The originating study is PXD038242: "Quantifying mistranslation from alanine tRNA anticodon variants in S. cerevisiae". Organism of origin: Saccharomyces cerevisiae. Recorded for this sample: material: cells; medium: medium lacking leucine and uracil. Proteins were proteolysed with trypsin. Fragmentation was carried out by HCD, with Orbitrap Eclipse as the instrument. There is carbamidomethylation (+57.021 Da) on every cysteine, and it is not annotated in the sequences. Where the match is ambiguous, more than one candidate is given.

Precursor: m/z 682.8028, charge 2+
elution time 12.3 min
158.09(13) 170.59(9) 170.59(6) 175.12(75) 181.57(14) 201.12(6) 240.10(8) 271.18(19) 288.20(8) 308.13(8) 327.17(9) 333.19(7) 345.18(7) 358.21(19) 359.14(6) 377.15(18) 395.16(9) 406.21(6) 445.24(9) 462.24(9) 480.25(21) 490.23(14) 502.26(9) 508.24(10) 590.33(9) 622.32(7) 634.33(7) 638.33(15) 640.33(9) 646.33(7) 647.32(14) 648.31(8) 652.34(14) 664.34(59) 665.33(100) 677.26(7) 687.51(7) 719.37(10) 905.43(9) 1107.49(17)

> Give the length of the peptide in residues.
A total of 13 residues.

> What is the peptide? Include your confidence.
EQSDGEESAVASR (99%)

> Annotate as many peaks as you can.
y1-NH3: 158.09
y1: 175.12
b2-H2O: 240.10
y3: 333.19
y6: 590.33
y7: 719.37
y9: 905.43
y11: 1107.49

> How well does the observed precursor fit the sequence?
m/z (calc) = 682.7999; error = +4.3 ppm.

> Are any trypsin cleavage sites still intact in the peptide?
Count: 0.